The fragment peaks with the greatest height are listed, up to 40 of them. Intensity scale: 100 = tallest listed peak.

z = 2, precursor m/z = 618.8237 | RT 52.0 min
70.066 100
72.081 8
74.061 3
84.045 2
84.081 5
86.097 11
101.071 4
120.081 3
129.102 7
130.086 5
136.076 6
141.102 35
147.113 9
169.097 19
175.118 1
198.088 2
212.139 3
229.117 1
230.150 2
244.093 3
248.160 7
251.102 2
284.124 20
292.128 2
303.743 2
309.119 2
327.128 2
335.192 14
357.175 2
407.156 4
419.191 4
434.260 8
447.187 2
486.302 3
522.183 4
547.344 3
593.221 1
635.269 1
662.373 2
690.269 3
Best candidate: QSQLFM(ox)PTLR
Estimated confidence: 60%
Peaks accounted for:
70.066 100 imm. P
72.081 8 ?
74.061 3 imm. T
84.045 2 imm. Q-NH3
84.081 5 ?
86.097 11 imm. L/I
101.071 4 a1
120.081 3 imm. F
129.102 7 ?
130.086 5 ?
136.076 6 ?
141.102 35 ?
147.113 9 ?
169.097 19 ?
175.118 1 y1
198.088 2 b2-H2O
212.139 3 ?
229.117 1 ?
230.150 2 ?
244.093 3 ?
248.160 7 ?
251.102 2 ?
284.124 20 ?
292.128 2 ?
303.743 2 ?
309.119 2 ?
327.128 2 b3-NH3
335.192 14 ?
357.175 2 ?
407.156 4 ?
419.191 4 ?
434.260 8 ?
447.187 2 ?
486.302 3 y4
522.183 4 ?
547.344 3 ?
593.221 1 ?
635.269 1 ?
662.373 2 ?
690.269 3 ?

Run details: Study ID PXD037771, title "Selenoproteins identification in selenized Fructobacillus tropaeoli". The sample analysed here came from Fructobacillus tropaeoli. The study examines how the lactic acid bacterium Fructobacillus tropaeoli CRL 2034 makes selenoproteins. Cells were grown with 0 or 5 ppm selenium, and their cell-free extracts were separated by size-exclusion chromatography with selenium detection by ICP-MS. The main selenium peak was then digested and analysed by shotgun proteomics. Sample conditions: strain: CRL 2034; material: cell-free extract; medium: MRSf; time: 24 h growth; extract: size-exclusion chromatography selenium peak fraction, trypsin digest. The proteins underwent trypsin digestion. MS/MS on Q Exactive HF, fragmentation by HCD.